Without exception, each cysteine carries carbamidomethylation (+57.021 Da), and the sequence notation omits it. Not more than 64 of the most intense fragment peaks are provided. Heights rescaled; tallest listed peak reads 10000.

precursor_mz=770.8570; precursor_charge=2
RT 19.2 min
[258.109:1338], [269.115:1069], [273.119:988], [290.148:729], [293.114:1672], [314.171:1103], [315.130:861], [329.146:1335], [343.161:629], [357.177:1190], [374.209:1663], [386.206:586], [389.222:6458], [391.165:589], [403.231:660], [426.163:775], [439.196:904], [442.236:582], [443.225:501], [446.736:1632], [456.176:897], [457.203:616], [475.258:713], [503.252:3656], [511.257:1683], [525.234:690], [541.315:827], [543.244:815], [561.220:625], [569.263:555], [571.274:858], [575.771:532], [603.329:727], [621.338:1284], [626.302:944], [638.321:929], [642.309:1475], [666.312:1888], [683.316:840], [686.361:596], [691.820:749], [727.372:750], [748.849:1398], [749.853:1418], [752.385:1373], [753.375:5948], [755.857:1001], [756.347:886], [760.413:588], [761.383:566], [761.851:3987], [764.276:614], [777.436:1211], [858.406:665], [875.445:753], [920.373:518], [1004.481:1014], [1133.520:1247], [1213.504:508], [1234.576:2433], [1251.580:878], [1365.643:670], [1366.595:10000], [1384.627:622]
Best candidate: SAMTEEDRAFLDR
Chance of being right: 0.99
Calculated mass: 1539.6988 Da
Precursor error: +0.4 ppm
Matched intensity: 48%
Bonds covered: 10 of 12
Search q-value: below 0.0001
From protein: Adventurous-gliding motility protein Z (aglZ, Q1D823)
Observed mass: 1539.699 Da
Residues the ladder does not order: S1-A2, A9-F10
Matched peaks:
- 1366.595: b12
- 389.222: y6^2+
- 761.851: p-H2O^2+
- 1234.576: y10-NH3
- 511.257: y8^2+
- 446.736: y7^2+
- 621.338: y5
- 1133.520: y9-NH3
- 777.436: y6
- 1004.481: y8-NH3
- 273.119: y2-NH3
- 626.302: y10^2+
- 1251.580: b11
- 683.316: y11-NH3^2+
- 875.445: y7-NH3
- 691.820: y11^2+
- 290.148: y2
- 603.329: y5-H2O
- 403.231: y3
- 764.276: b7
- 391.165: b4
- 760.413: y6-NH3
- 386.206: y3-NH3
- 575.771: y9^2+
- 920.373: b8

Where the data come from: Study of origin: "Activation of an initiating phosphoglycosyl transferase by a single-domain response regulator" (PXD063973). The sample originates from Myxococcus xanthus DK 1622. Sample details: strain: DK1622 background; material: cells. Protein cleavage by trypsin. Tandem mass spectra were obtained on Orbitrap Exploris 480 by means of HCD fragmentation.